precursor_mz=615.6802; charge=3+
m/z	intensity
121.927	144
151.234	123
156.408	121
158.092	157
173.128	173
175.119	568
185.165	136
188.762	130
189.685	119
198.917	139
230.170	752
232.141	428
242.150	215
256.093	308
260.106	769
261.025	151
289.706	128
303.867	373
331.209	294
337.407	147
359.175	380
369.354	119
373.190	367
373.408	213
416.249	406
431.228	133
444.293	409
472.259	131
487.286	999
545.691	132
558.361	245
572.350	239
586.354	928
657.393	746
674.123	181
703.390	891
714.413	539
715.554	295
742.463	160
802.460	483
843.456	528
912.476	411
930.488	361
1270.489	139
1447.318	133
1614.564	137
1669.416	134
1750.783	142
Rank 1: (+229.16)-WAVAGESIVMQLVGR
How sure: secure
Competing matches: nothing close
Mods: a TMT 6/10/11-plex tag on the N-terminus | Formula: C80[13C]4H138N21[15N]O22S | Matched intensity: 73% | Cleavages seen: 14 of 14 | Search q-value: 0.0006 | Neutral mass: 1844.019 Da | Order not shown by the fragments: none
Annotated peaks: {"y1-NH3": 158.09, "y1": 175.12, "cleaved tag": 230.17, "y2": 232.14, "QL internal": 242.15, "MQ internal": 260.11, "y3": 331.21, "VMQ internal": 359.18, "MQL internal": 373.19, "b1": 416.25, "y4": 444.29, "IVMQ internal": 472.26, "b2": 487.29, "a3": 558.36, "y5": 572.35, "b3": 586.35, "b4": 657.39, "y6": 703.39, "b5": 714.41, "y7": 802.46, "b6": 843.46, "b7-H2O": 912.48, "b7": 930.49}

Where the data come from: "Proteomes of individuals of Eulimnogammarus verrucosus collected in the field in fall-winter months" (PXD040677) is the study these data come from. The sample: organism: Eulimnogammarus verrucosus; material: whole body; setting: lake littoral, field collected. Proteins were subjected to digestion with trypsin. Instrument = Q Exactive HF. Where isotope peaks gave a fragment's charge, it was converted to its singly charged m/z.